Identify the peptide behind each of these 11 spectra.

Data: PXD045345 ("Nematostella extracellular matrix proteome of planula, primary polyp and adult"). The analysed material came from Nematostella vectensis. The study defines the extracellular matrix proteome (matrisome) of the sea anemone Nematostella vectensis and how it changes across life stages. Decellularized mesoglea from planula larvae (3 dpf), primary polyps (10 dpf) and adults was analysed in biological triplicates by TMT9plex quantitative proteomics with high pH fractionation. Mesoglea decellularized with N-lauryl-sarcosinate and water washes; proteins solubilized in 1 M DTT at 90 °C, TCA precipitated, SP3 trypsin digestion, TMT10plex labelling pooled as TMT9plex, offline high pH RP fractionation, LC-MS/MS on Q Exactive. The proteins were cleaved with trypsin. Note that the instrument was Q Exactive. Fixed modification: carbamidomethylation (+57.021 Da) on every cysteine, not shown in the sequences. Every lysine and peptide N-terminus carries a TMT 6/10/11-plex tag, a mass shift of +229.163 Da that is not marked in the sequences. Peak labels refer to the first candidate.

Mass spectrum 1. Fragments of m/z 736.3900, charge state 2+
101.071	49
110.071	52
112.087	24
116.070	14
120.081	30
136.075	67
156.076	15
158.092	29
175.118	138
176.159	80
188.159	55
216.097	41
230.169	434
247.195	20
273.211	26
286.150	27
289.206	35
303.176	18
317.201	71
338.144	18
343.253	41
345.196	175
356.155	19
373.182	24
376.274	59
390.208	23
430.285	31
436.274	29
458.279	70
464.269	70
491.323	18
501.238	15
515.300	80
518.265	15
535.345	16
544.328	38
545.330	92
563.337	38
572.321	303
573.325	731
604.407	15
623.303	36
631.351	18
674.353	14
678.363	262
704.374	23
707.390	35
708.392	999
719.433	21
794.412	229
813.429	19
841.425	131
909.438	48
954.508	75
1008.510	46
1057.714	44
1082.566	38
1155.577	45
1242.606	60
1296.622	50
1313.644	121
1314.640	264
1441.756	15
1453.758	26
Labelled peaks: {"101.071": "imm. Q", "112.087": "imm. R-NH3", "120.081": "imm. F", "136.075": "imm. Y", "158.092": "y1-NH3", "175.118": "y1", "230.169": "cleaved tag", "286.150": "y2-NH3", "289.206": "a1", "303.176": "y2", "317.201": "b1", "373.182": "y3-NH3", "390.208": "y3", "436.274": "a2", "464.269": "b2", "501.238": "y4-NH3", "518.265": "y4", "535.345": "a3", "545.330": "b3-H2O", "563.337": "b3", "631.351": "y5", "678.363": "b4", "794.412": "y6", "813.429": "a5", "841.425": "b5", "909.438": "y7", "954.508": "b6", "1008.510": "y8", "1082.566": "b7", "1155.577": "y9"}
Top candidate: SFVDYLQSQR
Match confidence: 99%
Close rivals: none
Modifications: only the fixed ones
Monoisotopic mass: 1470.7670 Da

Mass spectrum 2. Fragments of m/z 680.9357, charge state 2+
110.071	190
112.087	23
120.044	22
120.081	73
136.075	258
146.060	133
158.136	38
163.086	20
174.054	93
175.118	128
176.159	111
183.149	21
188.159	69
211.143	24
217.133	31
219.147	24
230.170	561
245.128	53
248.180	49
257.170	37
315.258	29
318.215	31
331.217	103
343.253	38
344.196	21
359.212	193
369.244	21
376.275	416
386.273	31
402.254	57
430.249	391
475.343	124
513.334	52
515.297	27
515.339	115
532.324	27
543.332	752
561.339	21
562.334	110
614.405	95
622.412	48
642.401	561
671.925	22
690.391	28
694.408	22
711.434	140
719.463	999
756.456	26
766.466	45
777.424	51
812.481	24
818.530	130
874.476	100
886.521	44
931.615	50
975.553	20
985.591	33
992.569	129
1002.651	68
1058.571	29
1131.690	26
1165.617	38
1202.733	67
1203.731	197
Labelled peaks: {"120.081": "imm. F", "217.133": "int PF-CO", "230.170": "cleaved tag", "245.128": "int PF", "331.217": "a1", "344.196": "int VPF", "359.212": "b1", "376.275": "y1", "402.254": "a2", "430.249": "b2", "475.343": "y2", "515.339": "a3", "543.332": "b3", "614.405": "a4", "622.412": "y3", "642.401": "b4", "671.925": "precursor-H2O++", "719.463": "y4", "818.530": "y5", "886.521": "b6", "931.615": "y6", "985.591": "b7", "1002.651": "y7"}
Top candidate: EALVPFVK
Match confidence: 99%
Close rivals: none
Modifications: only the fixed ones
Monoisotopic mass: 1359.8532 Da

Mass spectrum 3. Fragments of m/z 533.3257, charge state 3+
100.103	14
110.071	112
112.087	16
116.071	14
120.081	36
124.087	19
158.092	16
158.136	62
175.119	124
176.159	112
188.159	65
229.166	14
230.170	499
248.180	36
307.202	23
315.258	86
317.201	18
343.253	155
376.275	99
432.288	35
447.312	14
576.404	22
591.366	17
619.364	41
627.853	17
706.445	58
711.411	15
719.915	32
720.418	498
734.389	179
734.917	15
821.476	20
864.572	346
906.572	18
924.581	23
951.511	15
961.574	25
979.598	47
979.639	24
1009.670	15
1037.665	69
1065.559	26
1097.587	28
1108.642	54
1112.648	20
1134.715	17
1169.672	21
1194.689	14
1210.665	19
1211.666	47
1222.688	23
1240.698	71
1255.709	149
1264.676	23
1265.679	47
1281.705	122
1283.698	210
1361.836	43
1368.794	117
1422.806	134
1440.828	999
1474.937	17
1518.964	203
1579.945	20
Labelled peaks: {"120.081": "imm. F", "230.170": "cleaved tag", "315.258": "a1", "343.253": "b1", "376.275": "y1", "591.366": "a3", "619.364": "b3", "734.389": "b4", "864.572": "y3", "979.598": "y4", "1108.642": "y5", "1194.689": "a6", "1222.688": "b6", "1255.709": "y6"}
Top candidate: LFEDMKK
Match confidence: 98%
Close rivals: none
Modifications: only the fixed ones
Monoisotopic mass: 1596.9518 Da

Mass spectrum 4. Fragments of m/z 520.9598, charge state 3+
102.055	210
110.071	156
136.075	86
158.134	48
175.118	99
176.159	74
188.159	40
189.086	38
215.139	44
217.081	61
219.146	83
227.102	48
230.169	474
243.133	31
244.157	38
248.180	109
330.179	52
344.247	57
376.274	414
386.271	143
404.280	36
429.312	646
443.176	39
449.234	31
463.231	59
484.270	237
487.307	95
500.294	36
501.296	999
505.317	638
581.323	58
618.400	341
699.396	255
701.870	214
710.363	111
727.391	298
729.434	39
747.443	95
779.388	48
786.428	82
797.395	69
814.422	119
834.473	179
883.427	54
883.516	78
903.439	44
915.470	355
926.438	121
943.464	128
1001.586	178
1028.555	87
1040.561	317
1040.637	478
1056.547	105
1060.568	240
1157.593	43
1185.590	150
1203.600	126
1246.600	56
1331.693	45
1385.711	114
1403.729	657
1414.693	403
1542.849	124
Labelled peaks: {"102.055": "imm. E", "189.086": "int ES-CO", "215.139": "int EI-CO", "217.081": "int ES", "227.102": "int PE", "230.169": "cleaved tag", "243.133": "int EI", "244.157": "y2-H2O++", "376.274": "y1", "386.271": "b1", "443.176": "int PESE", "463.231": "b6-H2O++", "484.270": "b2-NH3", "487.307": "y2-H2O", "501.296": "b2", "505.317": "y2", "581.323": "b3-NH3", "618.400": "y3", "699.396": "a4", "710.363": "b4-NH3", "727.391": "b4", "729.434": "y4-H2O", "747.443": "y4", "786.428": "a5", "797.395": "b5-NH3", "814.422": "b5", "834.473": "y5", "915.470": "a6", "926.438": "b6-NH3", "943.464": "b6", "1028.555": "a7", "1056.547": "b7", "1060.568": "y7", "1157.593": "y8-H2O", "1185.590": "b8"}
Top candidate: RDPESEIEK
Match confidence: 99%
Close rivals: none
Modifications: only the fixed ones
Monoisotopic mass: 1559.8561 Da

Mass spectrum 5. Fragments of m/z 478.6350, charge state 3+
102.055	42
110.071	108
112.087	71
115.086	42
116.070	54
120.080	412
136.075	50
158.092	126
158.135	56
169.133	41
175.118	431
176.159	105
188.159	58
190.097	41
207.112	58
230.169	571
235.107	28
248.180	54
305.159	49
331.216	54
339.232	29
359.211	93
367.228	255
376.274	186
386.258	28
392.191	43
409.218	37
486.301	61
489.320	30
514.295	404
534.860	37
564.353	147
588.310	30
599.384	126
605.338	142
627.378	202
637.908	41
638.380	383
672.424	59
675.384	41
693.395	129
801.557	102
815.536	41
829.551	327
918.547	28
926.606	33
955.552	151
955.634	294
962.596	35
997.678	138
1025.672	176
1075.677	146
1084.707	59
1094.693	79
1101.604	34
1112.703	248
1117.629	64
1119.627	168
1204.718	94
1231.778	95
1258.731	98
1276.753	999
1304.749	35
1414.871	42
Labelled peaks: {"102.055": "imm. E", "112.087": "imm. R-NH3", "120.080": "imm. F", "158.092": "y1-NH3", "175.118": "y1", "230.169": "cleaved tag", "305.159": "y2-NH3", "331.216": "a1", "359.211": "b1", "392.191": "y3-NH3", "409.218": "y3", "588.310": "y5-NH3", "605.338": "y5", "801.557": "a3", "829.551": "b3", "926.606": "b4", "962.596": "y6", "997.678": "a5", "1025.672": "b5", "1075.677": "y7", "1084.707": "a6", "1094.693": "b6-H2O", "1112.703": "b6"}
Top candidate: ELKPVSFR
Match confidence: 99%
Close rivals: none
Modifications: only the fixed ones
Monoisotopic mass: 1432.8808 Da

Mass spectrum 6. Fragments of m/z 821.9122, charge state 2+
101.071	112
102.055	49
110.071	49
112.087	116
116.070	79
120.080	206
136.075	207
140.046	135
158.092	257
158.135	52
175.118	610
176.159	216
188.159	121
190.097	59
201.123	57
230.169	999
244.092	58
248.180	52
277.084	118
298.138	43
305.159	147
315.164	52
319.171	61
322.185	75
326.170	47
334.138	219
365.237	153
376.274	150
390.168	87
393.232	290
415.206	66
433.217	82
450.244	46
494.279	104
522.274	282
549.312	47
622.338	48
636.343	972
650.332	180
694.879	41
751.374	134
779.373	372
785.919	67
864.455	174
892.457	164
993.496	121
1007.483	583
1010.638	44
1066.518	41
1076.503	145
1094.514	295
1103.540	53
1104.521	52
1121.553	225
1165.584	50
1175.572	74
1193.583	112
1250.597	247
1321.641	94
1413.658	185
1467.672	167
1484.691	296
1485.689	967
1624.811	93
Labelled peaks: {"101.071": "imm. Q", "102.055": "imm. E", "112.087": "imm. R-NH3", "120.080": "imm. F", "136.075": "imm. Y", "158.092": "y1-NH3", "175.118": "y1", "230.169": "cleaved tag", "305.159": "y2-NH3", "315.164": "int SVQ", "322.185": "y2", "365.237": "a1", "393.232": "b1", "433.217": "y3-NH3", "450.244": "y3", "494.279": "a2", "522.274": "b2", "549.312": "y4", "622.338": "a3", "636.343": "y5", "650.332": "b3", "751.374": "y6", "779.373": "b4", "864.455": "y7", "892.457": "b5", "993.496": "y8", "1007.483": "b6", "1066.518": "a7", "1076.503": "b7-H2O", "1094.514": "b7", "1103.540": "y9-H2O", "1104.521": "y9-NH3", "1121.553": "y9", "1165.584": "a8", "1175.572": "b8-H2O", "1193.583": "b8", "1250.597": "y10", "1321.641": "b9"}
Top candidate: YEQELDSVQFR
Match confidence: 99%
Close rivals: none
Modifications: only the fixed ones
Monoisotopic mass: 1641.8201 Da

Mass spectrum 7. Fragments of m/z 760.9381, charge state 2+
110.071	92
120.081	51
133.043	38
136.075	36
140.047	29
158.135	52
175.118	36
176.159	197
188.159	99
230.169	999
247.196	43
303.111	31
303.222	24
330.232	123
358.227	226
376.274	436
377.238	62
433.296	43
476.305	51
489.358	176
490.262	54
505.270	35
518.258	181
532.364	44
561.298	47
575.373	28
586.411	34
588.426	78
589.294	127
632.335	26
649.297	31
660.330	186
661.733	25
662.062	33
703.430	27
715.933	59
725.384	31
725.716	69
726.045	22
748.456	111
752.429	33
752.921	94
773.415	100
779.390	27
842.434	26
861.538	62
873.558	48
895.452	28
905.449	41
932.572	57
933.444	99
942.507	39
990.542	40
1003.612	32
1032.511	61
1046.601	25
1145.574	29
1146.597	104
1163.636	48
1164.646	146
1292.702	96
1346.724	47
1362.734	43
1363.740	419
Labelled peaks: {"133.043": "imm. C(cam)", "230.169": "cleaved tag", "303.111": "int CAA", "330.232": "a1", "358.227": "b1", "376.274": "y1", "489.358": "y2", "490.262": "a2", "518.258": "b2", "561.298": "a3", "588.426": "y3", "589.294": "b3", "632.335": "a4", "660.330": "b4", "748.456": "y4", "773.415": "b5", "861.538": "y5", "905.449": "a6", "932.572": "y6", "933.444": "b6", "1003.612": "y7", "1032.511": "b7", "1163.636": "y8"}
Top candidate: QCAALCVLK
Match confidence: 99%
Close rivals: none
Modifications: only the fixed ones
Monoisotopic mass: 1519.8620 Da

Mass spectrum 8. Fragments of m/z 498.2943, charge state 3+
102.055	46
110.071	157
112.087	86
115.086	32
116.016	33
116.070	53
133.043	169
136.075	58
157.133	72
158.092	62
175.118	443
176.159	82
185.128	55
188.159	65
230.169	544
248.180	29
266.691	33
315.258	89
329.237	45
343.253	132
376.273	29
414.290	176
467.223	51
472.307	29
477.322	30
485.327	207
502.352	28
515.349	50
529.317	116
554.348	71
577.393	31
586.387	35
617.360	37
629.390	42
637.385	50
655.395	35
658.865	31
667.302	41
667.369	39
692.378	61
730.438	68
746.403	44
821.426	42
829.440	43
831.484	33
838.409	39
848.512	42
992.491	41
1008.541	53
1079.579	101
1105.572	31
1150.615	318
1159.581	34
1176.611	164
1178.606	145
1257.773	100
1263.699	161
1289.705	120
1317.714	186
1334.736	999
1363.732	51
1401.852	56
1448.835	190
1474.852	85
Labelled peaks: {"112.087": "imm. R-NH3", "133.043": "imm. C(cam)", "158.092": "y1-NH3", "175.118": "y1", "230.169": "cleaved tag", "266.691": "y2++", "315.258": "a1", "343.253": "b1", "414.290": "b2", "485.327": "b3", "515.349": "y2-NH3", "629.390": "y3-NH3", "730.438": "y4-NH3", "746.403": "b5", "829.440": "b6-H2O", "831.484": "y5-NH3", "848.512": "y5", "1008.541": "y6", "1079.579": "y7", "1150.615": "y8"}
Top candidate: LAACTTNKR
Match confidence: 99%
Close rivals: none
Modifications: only the fixed ones
Monoisotopic mass: 1491.8597 Da

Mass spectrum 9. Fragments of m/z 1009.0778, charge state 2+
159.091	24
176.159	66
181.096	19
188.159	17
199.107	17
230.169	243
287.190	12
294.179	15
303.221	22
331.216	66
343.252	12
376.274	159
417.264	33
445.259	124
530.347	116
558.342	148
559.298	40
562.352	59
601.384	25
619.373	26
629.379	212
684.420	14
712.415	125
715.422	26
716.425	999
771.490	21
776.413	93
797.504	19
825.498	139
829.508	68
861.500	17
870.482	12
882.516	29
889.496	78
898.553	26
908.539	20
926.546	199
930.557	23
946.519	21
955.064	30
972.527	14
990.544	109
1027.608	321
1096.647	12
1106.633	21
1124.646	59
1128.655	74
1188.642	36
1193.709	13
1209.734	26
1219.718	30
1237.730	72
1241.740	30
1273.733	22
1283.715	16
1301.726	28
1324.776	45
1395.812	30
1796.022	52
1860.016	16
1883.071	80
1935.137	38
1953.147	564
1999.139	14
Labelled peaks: {"159.091": "imm. W", "181.096": "int TP-H2O", "199.107": "int TP", "230.169": "cleaved tag", "303.221": "a1", "331.216": "b1", "376.274": "y1", "417.264": "a2", "445.259": "b2", "530.347": "a3", "558.342": "b3", "562.352": "y2", "601.384": "a4", "619.373": "y3", "629.379": "b4", "712.415": "b5-CH4SO", "716.425": "y4", "776.413": "b5", "825.498": "b6-CH4SO", "829.508": "y5", "861.500": "a6", "889.496": "b6", "926.546": "b7-CH4SO", "930.557": "y6", "972.527": "b7-H2O", "990.544": "b7", "1027.608": "y7", "1124.646": "b9-CH4SO", "1128.655": "y8", "1188.642": "b9", "1237.730": "b10-CH4SO", "1241.740": "y9", "1273.733": "a10", "1283.715": "b10-H2O", "1301.726": "b10", "1324.776": "y10-CH4SO", "1395.812": "y11-CH4SO"}
Top candidate: TNLAM[Oxidation]LTPTIPGWK
Match confidence: 99%
Close rivals: none
Modifications: oxidation on M5
Monoisotopic mass: 2016.1484 Da

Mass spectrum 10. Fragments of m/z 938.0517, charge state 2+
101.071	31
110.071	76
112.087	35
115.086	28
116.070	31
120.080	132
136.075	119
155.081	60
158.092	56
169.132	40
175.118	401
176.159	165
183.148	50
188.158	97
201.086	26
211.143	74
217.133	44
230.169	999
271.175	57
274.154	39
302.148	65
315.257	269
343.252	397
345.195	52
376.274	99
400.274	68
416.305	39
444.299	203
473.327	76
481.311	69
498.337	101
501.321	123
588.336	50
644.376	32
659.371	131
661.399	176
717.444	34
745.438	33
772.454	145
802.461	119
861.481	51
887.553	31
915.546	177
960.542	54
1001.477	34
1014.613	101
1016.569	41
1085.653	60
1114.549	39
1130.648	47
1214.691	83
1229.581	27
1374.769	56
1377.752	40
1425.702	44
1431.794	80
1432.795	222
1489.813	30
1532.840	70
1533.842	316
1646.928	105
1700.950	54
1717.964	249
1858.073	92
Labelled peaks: {"112.087": "imm. R-NH3", "120.080": "imm. F", "136.075": "imm. Y", "155.081": "int GP", "158.092": "y1-NH3", "175.118": "y1", "183.148": "int PL-CO", "201.086": "int AE", "211.143": "int PL", "230.169": "cleaved tag", "271.175": "y2-NH3", "302.148": "int GPF", "315.257": "a1", "343.252": "b1", "416.305": "a2", "444.299": "b2", "473.327": "a3", "481.311": "y4-NH3", "498.337": "y4", "501.321": "b3", "644.376": "y5-NH3", "661.399": "y5", "717.444": "a5", "745.438": "b5", "802.461": "b6", "861.481": "y7", "887.553": "a7", "915.546": "b7", "960.542": "y8", "1014.613": "b8", "1085.653": "b9", "1130.648": "y10", "1214.691": "b10", "1374.769": "y12", "1377.752": "b11", "1431.794": "y13", "1532.840": "y14"}
Top candidate: LTGPFGLVAEYPLLR
Match confidence: 99%
Close rivals: none
Modifications: only the fixed ones
Monoisotopic mass: 1874.0869 Da

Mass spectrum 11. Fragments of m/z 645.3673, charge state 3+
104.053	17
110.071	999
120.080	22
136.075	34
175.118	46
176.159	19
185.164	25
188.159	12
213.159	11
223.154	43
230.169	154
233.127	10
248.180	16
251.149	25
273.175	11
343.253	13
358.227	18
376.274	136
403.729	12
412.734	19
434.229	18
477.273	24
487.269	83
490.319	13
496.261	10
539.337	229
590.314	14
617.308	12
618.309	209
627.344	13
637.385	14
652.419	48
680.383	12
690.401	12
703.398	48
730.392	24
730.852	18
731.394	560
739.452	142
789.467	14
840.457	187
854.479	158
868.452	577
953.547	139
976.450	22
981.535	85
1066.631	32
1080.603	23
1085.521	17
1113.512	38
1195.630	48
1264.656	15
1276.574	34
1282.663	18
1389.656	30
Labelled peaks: {"104.053": "imm. M", "110.071": "imm. H", "136.075": "imm. Y", "185.164": "int IV-CO", "213.159": "int IV", "223.154": "int LH-CO", "230.169": "cleaved tag", "251.149": "int LH", "358.227": "b1", "376.274": "y1", "477.273": "y6++", "487.269": "b2", "539.337": "y2", "590.314": "a3", "618.309": "b3", "652.419": "y3", "703.398": "a4", "731.394": "b4", "739.452": "y4", "840.457": "a5", "854.479": "y5", "868.452": "b5", "953.547": "y6", "981.535": "b6", "1066.631": "y7", "1080.603": "b7", "1195.630": "b8", "1264.656": "b9-H2O", "1282.663": "b9"}
Top candidate: QEMLHIVDSIYK
Match confidence: 99%
Close rivals: none
Modifications: only the fixed ones
Monoisotopic mass: 1933.0749 Da